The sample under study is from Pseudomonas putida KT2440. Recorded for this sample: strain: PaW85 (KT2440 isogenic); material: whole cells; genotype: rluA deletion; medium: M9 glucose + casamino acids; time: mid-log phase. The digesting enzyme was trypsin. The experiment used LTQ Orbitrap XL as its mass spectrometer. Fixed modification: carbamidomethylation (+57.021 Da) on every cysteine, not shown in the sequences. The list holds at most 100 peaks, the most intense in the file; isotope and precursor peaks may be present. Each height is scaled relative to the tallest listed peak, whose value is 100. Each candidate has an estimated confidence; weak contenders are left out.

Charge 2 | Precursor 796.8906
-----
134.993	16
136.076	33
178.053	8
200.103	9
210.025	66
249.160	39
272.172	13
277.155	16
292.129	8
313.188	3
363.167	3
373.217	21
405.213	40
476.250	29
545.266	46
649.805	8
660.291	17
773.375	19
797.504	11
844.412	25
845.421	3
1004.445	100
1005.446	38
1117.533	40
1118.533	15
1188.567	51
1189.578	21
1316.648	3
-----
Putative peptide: LYQAICALDGDTPR
Confidence: low
Competing matches: LYQALCALDGDTPR (low)
I/L variants: identical fragment masses.
Peak labels (best match): 272.172 = y2, 373.217 = y3, 545.266 = y5, 660.291 = y6, 773.375 = y7, 844.412 = y8, 1004.445 = y9, 1117.533 = y10, 1188.567 = y11, 277.155 = b2, 405.213 = b3, 476.250 = b4, 649.805 = y12-H2O^2+, 249.160 = a2, 200.103 = int QA, 292.129 = int YQ, 313.188 = int QAI, 363.167 = int YQA, 136.076 = imm(Y), 845.421 = y8 M+1, 1005.446 = y9 M+1, 1118.533 = y10 M+1, 1189.578 = y11 M+1